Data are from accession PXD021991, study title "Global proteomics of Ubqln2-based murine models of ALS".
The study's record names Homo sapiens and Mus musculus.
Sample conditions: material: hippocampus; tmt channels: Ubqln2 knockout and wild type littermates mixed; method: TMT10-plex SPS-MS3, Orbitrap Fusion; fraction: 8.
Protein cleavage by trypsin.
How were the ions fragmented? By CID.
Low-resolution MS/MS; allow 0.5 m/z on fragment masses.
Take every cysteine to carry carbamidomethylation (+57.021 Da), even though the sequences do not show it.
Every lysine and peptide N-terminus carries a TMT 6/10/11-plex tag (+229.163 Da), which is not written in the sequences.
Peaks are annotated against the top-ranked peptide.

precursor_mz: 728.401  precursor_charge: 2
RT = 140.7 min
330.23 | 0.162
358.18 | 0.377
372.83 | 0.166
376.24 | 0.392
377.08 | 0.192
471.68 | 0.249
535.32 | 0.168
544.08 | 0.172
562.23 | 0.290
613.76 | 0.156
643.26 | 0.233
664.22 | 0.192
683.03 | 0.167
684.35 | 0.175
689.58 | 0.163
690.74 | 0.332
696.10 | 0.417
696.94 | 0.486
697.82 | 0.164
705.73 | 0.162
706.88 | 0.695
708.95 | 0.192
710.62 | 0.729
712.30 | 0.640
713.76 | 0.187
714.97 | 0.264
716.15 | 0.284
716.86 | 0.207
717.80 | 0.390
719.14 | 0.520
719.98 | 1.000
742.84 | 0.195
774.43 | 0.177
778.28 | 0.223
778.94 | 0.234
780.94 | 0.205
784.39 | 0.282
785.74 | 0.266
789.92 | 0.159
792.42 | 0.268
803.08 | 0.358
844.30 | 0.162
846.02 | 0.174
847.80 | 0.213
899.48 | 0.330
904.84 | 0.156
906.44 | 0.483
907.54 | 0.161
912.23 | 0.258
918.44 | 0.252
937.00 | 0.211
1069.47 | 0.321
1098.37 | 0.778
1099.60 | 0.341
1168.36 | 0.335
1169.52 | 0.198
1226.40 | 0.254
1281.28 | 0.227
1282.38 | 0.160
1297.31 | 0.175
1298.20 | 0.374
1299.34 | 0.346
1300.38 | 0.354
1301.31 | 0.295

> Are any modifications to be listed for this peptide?
None to report.

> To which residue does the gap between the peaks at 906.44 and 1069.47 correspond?
The gap is 163.03, which matches tyrosine (Y), residue mass 163.06.

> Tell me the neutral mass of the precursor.
The expression (m/z − 1.00728) × 2 evaluates to 1454.787 Da.

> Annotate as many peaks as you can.
1098.37 is y8; 719.14 is precursor-H2O^2; 906.44 is b5; 358.18 is b1; 1069.47 is b6; 792.42 is b4; 664.22 is y5; 774.43 is b4-H2O; 330.23 is a1; 907.54 is b5 isotope

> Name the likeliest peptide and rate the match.
QWTFNYVLR (confidence 99%)

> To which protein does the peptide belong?
Rab-like protein 6 (Rabl6, Q5U3K5, Mus musculus), residues 152 to 160.

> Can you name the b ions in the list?
b1, b4, b5 and b6.